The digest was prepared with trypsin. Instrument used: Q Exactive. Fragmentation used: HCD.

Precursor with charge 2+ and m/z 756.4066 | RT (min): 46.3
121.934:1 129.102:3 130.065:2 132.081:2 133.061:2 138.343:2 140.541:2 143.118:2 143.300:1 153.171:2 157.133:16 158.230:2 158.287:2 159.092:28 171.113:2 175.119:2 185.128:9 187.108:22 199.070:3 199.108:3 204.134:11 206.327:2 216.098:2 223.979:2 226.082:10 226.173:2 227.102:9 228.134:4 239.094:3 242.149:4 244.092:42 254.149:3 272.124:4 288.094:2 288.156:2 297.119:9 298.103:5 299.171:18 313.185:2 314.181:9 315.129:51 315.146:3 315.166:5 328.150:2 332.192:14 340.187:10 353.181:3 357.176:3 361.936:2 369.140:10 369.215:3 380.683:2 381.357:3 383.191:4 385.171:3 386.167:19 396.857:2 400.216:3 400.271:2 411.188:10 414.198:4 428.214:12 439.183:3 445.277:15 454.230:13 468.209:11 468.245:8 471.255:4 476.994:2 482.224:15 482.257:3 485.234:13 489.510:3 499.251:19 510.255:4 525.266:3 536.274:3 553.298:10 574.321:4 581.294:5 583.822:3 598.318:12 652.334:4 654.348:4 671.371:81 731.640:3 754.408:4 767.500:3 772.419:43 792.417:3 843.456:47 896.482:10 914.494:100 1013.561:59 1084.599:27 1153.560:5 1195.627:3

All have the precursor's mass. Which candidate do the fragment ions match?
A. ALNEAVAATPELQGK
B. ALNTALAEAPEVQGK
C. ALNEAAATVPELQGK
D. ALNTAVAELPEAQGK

A fits best. Per candidate, the matched b and y ions number 15 for A, 6 for B, 11 for C and 6 for D.

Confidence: 0.99
Peak identities: 204.134 y2 +GK | 332.192 y3 +Q | 445.277 y4 +L | 574.321 y5 +E | 671.371 y6 +P | 772.419 y7 +T | 843.456 y8 +A | 914.494 y9 +A | 1013.561 y10 +V | 1084.599 y11 +A | 185.128 b2 +AL | 299.171 b3 +N | 428.214 b4 +E | 499.251 b5 +A | 598.318 b6 +V | 129.102 y1-H2O | 187.108 y2-NH3 | 314.181 y3-H2O | 315.166 y3-NH3 | 654.348 y6-NH3 | 754.408 y7-H2O | 896.482 y9-H2O | 1195.627 y12-H2O | 411.188 b4-NH3 | 482.224 b5-NH3 | 581.294 b6-NH3 | 652.334 b7-NH3 | 157.133 a2 | 400.216 a4 | 471.255 a5 | 143.118 int. AV-CO | 171.113 int. AV | 199.108 int. TP | 216.098 int. NE-CO | 226.082 int. NE-H2O | 227.102 int. PE | 228.134 int. LN | 242.149 int. LQ | 244.092 int. NE | 297.119 int. NEA-H2O | 313.185 int. AVAA | 315.129 int. NEA | 328.150 int. TPE | 340.187 int. PEL | 357.176 int. LNE | 414.198 int. NEAV | 468.245 int. PELQ | 525.266 int. PELQG